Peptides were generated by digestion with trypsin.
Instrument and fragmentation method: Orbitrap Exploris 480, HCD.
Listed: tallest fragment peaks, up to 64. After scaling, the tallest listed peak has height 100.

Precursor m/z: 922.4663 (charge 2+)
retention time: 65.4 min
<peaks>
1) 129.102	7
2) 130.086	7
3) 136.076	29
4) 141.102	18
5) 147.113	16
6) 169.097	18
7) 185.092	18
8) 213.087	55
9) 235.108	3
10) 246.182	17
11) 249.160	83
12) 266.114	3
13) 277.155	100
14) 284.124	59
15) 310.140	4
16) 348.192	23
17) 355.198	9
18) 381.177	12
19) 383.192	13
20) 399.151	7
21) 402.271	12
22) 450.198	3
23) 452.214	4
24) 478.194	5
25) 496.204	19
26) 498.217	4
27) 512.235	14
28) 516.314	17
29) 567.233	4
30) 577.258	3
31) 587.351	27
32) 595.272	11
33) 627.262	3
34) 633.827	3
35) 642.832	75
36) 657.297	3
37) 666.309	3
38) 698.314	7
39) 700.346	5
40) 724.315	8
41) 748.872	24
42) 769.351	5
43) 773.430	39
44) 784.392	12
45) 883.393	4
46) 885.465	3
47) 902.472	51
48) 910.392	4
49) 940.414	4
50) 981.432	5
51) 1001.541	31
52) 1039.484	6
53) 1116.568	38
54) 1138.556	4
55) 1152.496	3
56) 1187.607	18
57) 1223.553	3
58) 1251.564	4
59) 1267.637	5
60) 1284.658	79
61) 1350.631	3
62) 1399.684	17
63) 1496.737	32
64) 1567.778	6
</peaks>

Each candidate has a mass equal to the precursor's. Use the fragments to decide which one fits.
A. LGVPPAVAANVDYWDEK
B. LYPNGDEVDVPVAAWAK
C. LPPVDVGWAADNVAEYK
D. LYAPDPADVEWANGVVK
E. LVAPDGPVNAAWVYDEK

D = LYAPDPADVEWANGVVK. The number of matched b and y ions is 2 for A, 4 for B, 2 for C, 20 for D and 1 for E.

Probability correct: 0.99
Assignments: 277.16: b2, 249.16: a2, 1284.66: y12, 642.83: y12++, 284.12: APD internal, 213.09: PD internal, 902.47: y8, 773.43: y7, 1116.57: y10, 1496.74: y14, 1001.54: y9, 136.08: immonium Y, 587.35: y6, 748.87: y14++, 348.19: b3, 496.20: PDPAD internal, 169.10: AP internal, 1187.61: y11, 141.10: AP-CO internal, 185.09: PD-CO internal, 516.31: y5, 1399.68: y13, 246.18: y2, 147.11: y1, 512.24: PADVE internal, 383.19: PADV internal, 784.39: y15++, 402.27: y4, 381.18: APDP internal, 595.27: PDPADV internal, 129.10: y1-H2O, 399.15: DPAD internal, 698.31: PADVEW internal, 130.09: y1-NH3, 1567.78: y15, 700.35: y13++, 1267.64: y12-NH3, 310.14: PDP internal, 235.11: YA internal, 633.83: y12-H2O++